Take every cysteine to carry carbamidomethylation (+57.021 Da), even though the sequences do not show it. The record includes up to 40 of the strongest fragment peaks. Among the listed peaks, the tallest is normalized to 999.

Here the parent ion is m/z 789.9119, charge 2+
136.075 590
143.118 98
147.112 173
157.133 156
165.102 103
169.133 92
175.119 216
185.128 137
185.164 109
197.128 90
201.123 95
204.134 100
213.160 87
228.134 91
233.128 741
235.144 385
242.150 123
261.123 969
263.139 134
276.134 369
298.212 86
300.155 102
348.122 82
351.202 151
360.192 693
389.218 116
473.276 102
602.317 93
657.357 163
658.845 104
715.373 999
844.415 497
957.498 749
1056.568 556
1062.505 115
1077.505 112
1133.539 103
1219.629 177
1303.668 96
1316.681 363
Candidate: YVPYVIEPSLGADR
Certainty: near certain, 99%
Molecular formula: C73H111N17O22; Precursor error: +0.2 ppm; Share of listed intensity explained: 77%; Cleavages seen: 7 of 13; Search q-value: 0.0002; Neutral mass: 1577.809 Da; Residues whose order the peaks leave open: Y1-V2, P8-D13
Annotated peaks: Imm-Y at 136.075 | int(VP-CO) at 169.133 | y1 at 175.119 | int(VI-CO) at 185.164 | int(VP) at 197.128 | int(SL) at 201.123 | int(VI) at 213.160 | int(PY-CO) at 233.128 | a2 at 235.144 | int(LGA) at 242.150 | int(PY) at 261.123 | b2 at 263.139 | b3 at 360.192 | int(PYVI) at 473.276 | int(PYVIE) at 602.317 | y12^2+ at 658.845 | y7 at 715.373 | y8 at 844.415 | y9 at 957.498 | y10 at 1056.568 | y11 at 1219.629 | y12 at 1316.681

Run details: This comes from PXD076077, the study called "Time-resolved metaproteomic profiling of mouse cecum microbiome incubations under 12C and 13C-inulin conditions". The peptides come from proteins digested with trypsin. Recorded with HCD fragmentation (instrument: Orbitrap Fusion).